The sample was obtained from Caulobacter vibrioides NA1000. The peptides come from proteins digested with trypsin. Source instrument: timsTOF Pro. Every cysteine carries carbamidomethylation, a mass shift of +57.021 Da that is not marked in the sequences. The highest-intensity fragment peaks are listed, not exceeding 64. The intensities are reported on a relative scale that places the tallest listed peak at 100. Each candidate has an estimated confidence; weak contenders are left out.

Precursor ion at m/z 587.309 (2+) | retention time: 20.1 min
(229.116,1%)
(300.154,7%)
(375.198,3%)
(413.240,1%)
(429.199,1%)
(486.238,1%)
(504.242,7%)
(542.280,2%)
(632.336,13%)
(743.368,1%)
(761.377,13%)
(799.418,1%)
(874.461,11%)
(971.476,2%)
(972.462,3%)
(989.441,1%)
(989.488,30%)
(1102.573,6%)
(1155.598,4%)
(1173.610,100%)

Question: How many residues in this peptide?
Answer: Length: 10 residues.

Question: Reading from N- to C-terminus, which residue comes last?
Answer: R, that is, arginine.

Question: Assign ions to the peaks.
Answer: 375.198 y3 +AER; 504.242 y4 +E; 632.336 y5 +K; 761.377 y6 +E; 874.461 y7 +L; 989.488 y8 +D; 1102.573 y9 +I; 300.154 b3 +AID; 413.240 b4 +L; 542.280 b5 +E; 799.418 b7 +KE; 743.368 y6-H2O; 971.476 y8-H2O; 972.462 y8-NH3; 1173.610 precursor; 229.116 internal-ID

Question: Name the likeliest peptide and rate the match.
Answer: AIDLEKEAER - 0.99

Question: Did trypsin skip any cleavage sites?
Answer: The missed-cleavage count is 1, with no cut after K6.